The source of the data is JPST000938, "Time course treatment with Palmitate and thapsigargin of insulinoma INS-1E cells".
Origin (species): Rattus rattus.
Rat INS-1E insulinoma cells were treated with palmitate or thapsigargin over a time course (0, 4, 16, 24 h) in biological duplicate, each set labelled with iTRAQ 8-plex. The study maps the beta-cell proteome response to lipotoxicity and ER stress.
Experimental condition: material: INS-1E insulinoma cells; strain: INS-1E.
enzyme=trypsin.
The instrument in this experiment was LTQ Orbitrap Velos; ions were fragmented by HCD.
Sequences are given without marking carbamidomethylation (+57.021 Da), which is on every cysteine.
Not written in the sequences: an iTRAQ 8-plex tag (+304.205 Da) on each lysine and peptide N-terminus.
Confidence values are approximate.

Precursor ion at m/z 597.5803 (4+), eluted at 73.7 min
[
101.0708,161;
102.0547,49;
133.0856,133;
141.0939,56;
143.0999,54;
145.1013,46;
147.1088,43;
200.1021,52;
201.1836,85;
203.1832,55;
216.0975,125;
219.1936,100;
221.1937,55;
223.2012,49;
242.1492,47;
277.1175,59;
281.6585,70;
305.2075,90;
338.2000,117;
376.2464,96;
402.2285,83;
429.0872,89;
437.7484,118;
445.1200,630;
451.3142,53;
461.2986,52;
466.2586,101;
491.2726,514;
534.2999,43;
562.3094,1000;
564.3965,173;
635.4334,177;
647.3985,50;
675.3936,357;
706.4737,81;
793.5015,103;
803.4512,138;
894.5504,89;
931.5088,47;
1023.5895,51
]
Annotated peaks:
562.3094 → b3
491.2726 → b2
675.3936 → b4
635.4334 → y3
564.3965 → y2
101.0708 → Q immonium
803.4512 → b5
216.0975 → SQ internal
793.5015 → y5
376.2464 → b1
305.2075 → intact tag
894.5504 → y6
706.4737 → y4
277.1175 → FE internal
200.1021 → QA internal
1023.5895 → y7
647.3985 → a4
102.0547 → E immonium
931.5088 → b7
242.1492 → LQ internal
Leading candidate: ADALQAGASQFETSAAKL [99%]
Modifications: only the fixed ones; Chemical formula: C90[13C]14H171N27[15N]2O34; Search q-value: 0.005; Measured neutral mass: 2386.292 Da